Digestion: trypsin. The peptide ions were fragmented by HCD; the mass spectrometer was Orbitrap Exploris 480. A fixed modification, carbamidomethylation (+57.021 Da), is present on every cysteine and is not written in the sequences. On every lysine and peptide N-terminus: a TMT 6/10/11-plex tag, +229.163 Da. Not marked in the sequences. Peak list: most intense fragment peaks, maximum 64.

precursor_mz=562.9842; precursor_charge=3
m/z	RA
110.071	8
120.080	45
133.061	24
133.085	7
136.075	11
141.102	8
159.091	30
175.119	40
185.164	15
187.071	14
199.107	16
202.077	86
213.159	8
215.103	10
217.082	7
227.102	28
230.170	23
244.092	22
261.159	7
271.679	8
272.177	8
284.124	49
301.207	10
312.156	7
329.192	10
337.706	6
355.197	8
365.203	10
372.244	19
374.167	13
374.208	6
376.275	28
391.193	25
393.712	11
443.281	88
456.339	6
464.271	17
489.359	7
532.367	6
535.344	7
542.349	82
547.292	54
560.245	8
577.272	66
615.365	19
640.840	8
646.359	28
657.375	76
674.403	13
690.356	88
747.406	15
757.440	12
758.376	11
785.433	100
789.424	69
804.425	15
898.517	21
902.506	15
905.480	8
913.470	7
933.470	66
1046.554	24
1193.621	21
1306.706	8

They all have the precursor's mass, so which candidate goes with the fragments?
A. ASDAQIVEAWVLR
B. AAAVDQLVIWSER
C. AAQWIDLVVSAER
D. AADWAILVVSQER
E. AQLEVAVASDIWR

B = AAAVDQLVIWSER. Matched fragment ions of the b and y series: 2 for A, 13 for B, 3 for C, 3 for D and 3 for E.

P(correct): 99%
Fragment matches:
159.091	imm W
175.119	y1
185.164	LV-CO internal
213.159	LV internal
215.103	VD internal
217.082	SE internal
230.170	intact tag
244.092	DQ internal
301.207	b1
372.244	b2
374.167	y3-NH3
391.193	y3
443.281	b3
542.349	b4
560.245	y4-NH3
577.272	y4
657.375	b5
690.356	y5
757.440	a6
785.433	b6
789.424	y6
898.517	b7
902.506	y7